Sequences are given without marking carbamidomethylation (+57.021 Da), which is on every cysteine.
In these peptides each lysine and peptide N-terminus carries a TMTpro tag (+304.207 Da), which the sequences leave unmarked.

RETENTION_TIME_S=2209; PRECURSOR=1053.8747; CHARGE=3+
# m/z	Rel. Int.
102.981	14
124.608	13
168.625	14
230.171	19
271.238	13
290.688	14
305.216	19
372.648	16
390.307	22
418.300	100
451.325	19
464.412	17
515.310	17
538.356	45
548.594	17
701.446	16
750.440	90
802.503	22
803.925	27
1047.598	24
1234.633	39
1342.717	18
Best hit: IPSVTSGTTSSSNTMVAPTDGNPDSK 90%
Modified residues: only the fixed ones; Monoisotopic mass: 3158.5898 Da; Backbone bonds with an ion: 8 of 25; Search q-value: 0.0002; Protein's organism: Mus musculus; Measured neutral mass: 3158.602 Da; Stretches of unproven order: P2-V4, S6-T8, T9-A17, P18-N22, P23-D24
Identified fragments: 418.300 -> b1, 750.440 -> y4, 538.356 -> y2, 1234.633 -> y9, 1047.598 -> b8, 390.307 -> a1, 802.503 -> b5, 451.325 -> y1, 305.216 -> cleaved tag, 701.446 -> b4

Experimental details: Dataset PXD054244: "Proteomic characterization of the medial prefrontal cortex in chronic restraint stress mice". Species sampled: Mus musculus. The sample: material: medial prefrontal cortex. Protein digestion was performed with trypsin. Measured on Orbitrap Fusion Lumos.